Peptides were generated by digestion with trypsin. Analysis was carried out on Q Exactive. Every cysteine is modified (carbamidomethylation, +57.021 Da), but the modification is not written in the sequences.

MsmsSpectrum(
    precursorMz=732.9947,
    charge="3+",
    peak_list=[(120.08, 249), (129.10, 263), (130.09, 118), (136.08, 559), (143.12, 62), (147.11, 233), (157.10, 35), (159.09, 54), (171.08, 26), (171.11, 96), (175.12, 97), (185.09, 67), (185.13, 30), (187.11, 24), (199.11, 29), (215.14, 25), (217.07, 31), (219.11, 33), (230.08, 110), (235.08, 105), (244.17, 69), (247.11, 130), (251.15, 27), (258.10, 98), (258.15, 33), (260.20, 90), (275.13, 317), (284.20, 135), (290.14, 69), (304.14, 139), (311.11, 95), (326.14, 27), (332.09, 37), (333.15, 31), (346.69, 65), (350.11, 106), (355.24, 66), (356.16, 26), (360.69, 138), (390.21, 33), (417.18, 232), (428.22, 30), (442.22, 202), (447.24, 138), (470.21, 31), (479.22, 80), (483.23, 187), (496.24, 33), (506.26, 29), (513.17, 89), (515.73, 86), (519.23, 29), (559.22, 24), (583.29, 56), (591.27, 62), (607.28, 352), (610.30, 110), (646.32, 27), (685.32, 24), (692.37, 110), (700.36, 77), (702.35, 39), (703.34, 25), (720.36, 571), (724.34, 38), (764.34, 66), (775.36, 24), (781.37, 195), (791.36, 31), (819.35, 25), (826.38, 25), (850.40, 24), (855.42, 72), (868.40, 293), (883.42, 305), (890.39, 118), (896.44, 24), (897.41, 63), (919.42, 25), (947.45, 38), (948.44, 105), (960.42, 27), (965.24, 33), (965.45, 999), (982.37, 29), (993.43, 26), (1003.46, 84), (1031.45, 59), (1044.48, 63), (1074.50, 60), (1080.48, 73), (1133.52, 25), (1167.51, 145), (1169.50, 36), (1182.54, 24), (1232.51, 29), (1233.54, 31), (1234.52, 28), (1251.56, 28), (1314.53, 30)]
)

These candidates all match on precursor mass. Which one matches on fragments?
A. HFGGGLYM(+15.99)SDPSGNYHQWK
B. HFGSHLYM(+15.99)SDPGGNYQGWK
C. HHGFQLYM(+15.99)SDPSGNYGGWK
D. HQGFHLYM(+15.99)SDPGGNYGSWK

Answer: C (HHGFQLYM(+15.99)SDPSGNYGGWK). The counts of b and y ions that match are 1 for A, 2 for B, 22 for C and 16 for D.

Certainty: 0.99
Peaks accounted for: 120.08: imm. F; 129.10: y1-H2O+; 130.09: y1-NH3+; 136.08: imm. Y; 147.11: y1+; 157.10: int(PS-CO); 159.09: imm. W; 185.09: int(PS); 217.07: int(M(+15.99)S-H2O); 235.08: int(M(+15.99)S); 275.13: b2+; 304.14: b5++; 311.11: int(YM(+15.99)); 332.09: int(M(+15.99)SD-H2O); 333.15: int(GFQ); 350.11: int(M(+15.99)SD); 356.16: int(PSGN); 360.69: b6++; 390.21: y3+; 442.22: b7++; 447.24: y4+; 470.21: int(HGFQ); 479.22: b4+; 483.23: y9++; 515.73: b8++; 519.23: int(PSGNY); 607.28: b5+; 610.30: y5+; 702.35: b6-H2O+; 703.34: b6-NH3+; 720.36: b6+; 724.34: y6+; 764.34: y7-NH3+; 781.37: y7+; 850.40: y8-H2O+; 868.40: y8+; 883.42: b7+; 947.45: y9-H2O+; 948.44: y9-NH3+; 965.45: y9+; 1080.48: y10+; 1167.51: y11+; 1232.51: b10+; 1314.53: y12+